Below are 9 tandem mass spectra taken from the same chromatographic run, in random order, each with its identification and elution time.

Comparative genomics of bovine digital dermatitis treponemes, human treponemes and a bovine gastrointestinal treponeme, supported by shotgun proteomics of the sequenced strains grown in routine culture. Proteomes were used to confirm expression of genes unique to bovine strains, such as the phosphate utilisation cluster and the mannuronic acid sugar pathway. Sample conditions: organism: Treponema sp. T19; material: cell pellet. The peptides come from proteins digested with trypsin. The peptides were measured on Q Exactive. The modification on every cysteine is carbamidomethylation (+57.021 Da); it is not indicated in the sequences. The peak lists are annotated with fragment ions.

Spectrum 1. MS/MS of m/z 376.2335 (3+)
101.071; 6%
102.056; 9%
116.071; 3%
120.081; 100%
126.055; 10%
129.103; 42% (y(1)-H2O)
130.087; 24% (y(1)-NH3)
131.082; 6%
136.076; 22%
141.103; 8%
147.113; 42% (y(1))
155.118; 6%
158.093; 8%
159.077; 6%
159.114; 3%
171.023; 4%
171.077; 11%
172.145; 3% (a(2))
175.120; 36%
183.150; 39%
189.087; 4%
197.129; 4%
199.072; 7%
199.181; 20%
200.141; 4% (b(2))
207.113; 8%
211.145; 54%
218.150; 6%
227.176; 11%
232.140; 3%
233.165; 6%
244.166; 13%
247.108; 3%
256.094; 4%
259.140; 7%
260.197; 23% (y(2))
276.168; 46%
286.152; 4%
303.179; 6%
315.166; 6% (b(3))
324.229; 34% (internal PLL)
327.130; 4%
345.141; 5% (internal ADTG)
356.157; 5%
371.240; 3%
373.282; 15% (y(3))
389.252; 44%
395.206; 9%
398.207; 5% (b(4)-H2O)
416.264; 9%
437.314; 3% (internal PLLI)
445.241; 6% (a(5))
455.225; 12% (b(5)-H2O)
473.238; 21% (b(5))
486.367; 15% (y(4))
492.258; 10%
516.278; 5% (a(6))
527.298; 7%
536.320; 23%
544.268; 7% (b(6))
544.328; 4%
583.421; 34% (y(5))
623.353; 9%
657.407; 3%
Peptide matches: {"KADTGAPLLIK": "confident, 99%"}
Elution time: 32.8 minutes

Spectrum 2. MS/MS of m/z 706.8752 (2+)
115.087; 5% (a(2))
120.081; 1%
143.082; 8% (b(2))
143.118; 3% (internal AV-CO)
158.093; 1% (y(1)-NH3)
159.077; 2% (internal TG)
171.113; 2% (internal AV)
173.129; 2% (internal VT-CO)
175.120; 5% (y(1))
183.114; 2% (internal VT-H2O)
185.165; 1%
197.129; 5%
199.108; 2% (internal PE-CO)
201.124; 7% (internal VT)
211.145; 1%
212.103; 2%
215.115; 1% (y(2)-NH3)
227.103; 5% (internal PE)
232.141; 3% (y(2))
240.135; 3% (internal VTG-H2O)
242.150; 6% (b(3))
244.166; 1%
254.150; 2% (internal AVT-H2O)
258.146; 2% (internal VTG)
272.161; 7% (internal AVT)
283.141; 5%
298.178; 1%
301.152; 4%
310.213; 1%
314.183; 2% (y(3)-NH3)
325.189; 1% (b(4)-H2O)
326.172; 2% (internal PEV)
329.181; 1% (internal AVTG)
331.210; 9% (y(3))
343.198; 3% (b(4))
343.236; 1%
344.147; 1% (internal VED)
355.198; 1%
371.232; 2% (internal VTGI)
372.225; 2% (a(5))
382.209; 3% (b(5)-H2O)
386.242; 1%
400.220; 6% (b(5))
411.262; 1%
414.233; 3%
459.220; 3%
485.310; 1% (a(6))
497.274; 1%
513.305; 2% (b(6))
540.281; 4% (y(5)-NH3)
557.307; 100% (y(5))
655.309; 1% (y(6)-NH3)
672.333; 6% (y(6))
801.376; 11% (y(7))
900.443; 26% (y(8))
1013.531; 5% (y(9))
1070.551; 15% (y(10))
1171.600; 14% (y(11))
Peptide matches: {"AAVTGIVEDPEVGR": "confident, 99%"}
Elution time: 43.4 minutes

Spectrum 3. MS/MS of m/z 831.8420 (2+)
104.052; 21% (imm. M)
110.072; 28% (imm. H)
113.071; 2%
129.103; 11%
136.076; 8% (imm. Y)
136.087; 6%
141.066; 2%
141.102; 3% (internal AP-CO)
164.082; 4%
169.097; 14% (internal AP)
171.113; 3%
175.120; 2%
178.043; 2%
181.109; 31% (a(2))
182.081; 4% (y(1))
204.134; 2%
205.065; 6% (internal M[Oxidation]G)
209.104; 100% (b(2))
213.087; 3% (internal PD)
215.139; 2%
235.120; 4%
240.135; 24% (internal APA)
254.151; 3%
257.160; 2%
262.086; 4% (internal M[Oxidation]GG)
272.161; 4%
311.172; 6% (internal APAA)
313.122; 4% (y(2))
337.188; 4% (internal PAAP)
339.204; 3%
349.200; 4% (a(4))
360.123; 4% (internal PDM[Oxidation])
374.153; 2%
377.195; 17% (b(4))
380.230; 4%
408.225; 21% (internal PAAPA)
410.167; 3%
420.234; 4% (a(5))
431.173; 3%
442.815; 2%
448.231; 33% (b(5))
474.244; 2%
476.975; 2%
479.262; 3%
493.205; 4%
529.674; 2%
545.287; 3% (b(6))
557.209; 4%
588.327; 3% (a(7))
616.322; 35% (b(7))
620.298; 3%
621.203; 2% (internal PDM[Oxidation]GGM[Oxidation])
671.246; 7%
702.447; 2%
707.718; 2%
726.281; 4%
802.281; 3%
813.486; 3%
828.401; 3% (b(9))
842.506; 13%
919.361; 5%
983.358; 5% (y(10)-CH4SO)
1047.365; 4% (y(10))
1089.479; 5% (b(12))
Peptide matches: {"HAPAAPAPDM[Oxidation]GGM[Oxidation]GGMY": "probable, 90%", "HAPAAPAPDM[Oxidation]GGMGGM[Oxidation]Y": "unlikely, 10%"}
The site of the modification is ambiguous.
Elution time: 34.5 minutes

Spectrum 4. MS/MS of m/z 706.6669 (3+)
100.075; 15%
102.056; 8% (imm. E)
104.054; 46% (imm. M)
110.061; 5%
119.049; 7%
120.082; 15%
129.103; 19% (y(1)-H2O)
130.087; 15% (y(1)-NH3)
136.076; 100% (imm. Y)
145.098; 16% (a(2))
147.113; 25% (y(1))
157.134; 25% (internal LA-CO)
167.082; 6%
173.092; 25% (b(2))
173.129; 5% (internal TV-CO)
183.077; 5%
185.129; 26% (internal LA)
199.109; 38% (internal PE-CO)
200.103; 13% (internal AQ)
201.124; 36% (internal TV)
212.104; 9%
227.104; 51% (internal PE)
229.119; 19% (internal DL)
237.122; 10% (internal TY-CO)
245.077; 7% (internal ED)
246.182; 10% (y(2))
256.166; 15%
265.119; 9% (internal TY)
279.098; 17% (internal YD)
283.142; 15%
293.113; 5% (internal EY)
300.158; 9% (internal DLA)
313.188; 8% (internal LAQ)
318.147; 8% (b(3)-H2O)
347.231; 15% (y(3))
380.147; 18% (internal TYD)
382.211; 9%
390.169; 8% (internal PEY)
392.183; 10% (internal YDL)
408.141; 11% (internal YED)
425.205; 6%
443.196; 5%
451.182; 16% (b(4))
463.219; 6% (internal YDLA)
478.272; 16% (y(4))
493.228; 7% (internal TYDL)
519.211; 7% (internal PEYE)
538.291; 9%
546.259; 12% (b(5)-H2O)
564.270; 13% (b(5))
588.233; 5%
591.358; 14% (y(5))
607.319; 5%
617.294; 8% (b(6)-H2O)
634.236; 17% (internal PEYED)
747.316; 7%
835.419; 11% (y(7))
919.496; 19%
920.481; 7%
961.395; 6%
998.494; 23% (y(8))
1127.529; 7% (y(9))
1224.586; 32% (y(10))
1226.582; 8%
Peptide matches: {"ATYDLAQMPEYEDLMTVK": "confident, 99%"}
Elution time: 80.4 minutes

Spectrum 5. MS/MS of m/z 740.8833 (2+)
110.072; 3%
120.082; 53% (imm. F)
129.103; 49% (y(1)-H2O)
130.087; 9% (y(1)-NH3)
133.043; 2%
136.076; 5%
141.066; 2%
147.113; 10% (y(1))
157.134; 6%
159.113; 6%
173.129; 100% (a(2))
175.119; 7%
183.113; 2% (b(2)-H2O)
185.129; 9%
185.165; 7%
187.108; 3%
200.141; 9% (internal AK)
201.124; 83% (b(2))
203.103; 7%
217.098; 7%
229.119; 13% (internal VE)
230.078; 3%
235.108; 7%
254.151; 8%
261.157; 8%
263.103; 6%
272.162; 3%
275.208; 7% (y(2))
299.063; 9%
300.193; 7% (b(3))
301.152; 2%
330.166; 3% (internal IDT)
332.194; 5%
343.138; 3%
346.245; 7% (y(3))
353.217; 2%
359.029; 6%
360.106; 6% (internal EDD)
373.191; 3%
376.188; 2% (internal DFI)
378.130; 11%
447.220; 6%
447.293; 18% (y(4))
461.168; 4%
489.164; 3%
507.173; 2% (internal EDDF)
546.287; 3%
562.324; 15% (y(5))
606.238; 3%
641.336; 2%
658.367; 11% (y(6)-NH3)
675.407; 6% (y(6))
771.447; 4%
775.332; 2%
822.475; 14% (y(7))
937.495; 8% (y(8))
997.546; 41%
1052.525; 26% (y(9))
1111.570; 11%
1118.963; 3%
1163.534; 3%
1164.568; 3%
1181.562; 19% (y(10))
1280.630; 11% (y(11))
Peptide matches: {"SLVEDDFIDTAKK": "confident, 99%"}
Likely also present: FDDNACVLVDANK, 2+, precursor 740.84. Ions: y(2) 261.157, b(2) 263.103, y(3) 332.194, b(3) 378.130, y(4) 447.220, y(5) 546.287
Elution time: 45.3 minutes

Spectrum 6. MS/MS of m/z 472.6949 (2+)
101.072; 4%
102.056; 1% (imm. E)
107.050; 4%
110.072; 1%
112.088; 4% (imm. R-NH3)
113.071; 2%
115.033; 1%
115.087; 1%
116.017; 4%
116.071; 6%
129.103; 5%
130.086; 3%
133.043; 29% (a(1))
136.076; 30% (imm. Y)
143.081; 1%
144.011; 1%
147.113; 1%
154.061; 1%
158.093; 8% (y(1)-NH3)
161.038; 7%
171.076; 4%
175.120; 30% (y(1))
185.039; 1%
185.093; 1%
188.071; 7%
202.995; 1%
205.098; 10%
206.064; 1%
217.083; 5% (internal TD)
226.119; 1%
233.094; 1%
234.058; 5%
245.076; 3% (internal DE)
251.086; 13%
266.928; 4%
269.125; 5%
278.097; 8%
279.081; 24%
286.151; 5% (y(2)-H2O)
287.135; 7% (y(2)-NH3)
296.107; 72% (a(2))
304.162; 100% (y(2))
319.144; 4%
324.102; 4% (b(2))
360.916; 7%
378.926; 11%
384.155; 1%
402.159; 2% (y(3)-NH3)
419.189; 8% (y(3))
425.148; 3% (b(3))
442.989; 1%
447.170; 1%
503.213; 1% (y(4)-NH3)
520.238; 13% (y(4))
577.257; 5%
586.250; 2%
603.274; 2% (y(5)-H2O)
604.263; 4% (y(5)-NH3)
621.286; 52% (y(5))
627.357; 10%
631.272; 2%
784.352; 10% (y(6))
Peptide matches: {"CYTTDER": "confident, 99%"}
Elution time: 17.6 minutes

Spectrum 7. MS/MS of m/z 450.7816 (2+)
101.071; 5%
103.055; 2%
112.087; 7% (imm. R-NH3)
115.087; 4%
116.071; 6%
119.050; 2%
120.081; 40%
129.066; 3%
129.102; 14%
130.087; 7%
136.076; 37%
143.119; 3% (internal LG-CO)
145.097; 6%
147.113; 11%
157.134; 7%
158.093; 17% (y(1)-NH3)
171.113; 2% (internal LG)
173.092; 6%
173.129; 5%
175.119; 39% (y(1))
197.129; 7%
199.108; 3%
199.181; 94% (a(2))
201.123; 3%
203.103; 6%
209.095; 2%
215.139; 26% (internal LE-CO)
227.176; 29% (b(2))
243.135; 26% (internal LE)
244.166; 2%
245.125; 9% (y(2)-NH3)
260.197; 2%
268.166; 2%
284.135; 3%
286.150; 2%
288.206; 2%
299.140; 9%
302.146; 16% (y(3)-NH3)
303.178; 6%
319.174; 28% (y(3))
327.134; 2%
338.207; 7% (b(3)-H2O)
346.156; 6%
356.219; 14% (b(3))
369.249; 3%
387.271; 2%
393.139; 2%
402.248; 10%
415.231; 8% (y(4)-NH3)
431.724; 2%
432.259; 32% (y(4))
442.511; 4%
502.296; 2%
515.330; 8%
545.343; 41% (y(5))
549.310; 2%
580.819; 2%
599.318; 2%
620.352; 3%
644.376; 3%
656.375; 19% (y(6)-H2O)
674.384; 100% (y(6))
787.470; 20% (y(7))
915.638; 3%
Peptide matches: {"LLELLGSR": "confident, 99%"}
Elution time: 52.9 minutes

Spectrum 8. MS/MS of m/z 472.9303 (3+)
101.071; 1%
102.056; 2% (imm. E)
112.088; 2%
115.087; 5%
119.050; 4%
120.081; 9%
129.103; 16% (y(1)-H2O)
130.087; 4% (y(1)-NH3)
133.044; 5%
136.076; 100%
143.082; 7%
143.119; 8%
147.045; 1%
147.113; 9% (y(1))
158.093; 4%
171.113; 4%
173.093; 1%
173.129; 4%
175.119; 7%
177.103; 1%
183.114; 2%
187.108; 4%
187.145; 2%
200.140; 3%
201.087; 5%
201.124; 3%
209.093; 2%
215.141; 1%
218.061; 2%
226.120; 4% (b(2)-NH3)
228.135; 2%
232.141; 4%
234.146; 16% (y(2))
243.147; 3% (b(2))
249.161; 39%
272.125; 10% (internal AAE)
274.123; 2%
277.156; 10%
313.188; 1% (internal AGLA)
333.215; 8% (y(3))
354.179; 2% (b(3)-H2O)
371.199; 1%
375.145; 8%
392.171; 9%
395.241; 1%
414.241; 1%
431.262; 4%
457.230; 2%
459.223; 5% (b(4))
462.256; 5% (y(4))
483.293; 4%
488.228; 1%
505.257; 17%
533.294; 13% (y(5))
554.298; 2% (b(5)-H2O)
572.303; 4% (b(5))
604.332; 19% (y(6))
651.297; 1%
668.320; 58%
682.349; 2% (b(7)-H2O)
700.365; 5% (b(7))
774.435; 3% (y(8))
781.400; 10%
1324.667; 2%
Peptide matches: {"NKESIAGLAAEVSK": "confident, 99%"}
Likely also present: YLYLCGR, 2+, precursor 472.74. Ions: y(1) 175.119, y(2) 232.141, b(2) 277.156, y(3) 392.171, y(4) 505.257, y(5) 668.320, y(6) 781.400
Elution time: 41.0 minutes

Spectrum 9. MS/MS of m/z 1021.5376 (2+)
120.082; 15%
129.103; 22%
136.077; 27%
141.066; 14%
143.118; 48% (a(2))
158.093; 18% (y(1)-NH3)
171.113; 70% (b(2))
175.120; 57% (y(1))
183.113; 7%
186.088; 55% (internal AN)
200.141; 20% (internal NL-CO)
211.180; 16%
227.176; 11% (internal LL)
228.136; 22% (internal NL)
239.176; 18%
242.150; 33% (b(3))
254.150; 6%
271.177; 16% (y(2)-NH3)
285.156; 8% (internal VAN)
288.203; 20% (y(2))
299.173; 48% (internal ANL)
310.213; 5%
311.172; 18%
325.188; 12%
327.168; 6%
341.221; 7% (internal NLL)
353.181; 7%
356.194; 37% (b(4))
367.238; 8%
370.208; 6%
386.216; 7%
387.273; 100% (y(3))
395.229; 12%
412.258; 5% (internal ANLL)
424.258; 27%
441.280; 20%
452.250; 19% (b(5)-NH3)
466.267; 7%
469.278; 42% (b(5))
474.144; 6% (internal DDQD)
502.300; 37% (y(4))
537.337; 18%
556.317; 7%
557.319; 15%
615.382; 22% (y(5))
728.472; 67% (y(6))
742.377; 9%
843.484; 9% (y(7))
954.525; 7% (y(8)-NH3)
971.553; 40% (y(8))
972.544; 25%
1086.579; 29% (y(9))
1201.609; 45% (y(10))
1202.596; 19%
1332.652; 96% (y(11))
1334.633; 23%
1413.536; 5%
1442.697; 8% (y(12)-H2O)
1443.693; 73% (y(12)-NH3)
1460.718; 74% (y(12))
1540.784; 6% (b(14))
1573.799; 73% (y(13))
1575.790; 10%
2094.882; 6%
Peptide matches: {"AVANLLQMDDQDIIDVLR": "confident, 99%"}
Elution time: 92.7 minutes